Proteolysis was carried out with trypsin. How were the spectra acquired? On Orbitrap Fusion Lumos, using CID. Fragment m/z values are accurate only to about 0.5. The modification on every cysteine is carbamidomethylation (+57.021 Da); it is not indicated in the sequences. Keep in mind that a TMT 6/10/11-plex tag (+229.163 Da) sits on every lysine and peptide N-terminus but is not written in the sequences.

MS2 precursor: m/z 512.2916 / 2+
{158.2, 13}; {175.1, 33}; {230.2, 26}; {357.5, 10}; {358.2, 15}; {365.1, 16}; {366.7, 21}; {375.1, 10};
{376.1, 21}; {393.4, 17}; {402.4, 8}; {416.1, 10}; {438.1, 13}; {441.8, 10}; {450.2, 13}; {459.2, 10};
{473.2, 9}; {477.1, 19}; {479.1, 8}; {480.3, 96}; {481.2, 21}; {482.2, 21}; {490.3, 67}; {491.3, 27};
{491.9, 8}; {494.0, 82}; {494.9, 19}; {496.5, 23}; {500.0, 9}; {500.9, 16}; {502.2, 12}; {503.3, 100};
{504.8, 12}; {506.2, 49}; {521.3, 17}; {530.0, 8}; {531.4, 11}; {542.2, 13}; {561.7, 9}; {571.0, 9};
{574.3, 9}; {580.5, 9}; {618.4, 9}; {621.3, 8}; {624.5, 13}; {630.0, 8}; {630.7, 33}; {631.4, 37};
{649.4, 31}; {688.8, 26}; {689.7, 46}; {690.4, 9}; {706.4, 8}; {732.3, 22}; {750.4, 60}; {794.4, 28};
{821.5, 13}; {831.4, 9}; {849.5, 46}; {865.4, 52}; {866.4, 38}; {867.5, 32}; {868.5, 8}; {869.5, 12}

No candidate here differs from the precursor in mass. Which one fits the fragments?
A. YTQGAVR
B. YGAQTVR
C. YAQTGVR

Which one? B, YGAQTVR.

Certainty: almost certain
Fragment annotation:
175.1  y1
375.1  y3
574.3  y5
631.4  y6
393.4  b1
450.2  b2
521.3  b3
649.4  b4
750.4  b5
849.5  b6
358.2  y3-NH3
732.3  b5-H2O
831.4  b6-H2O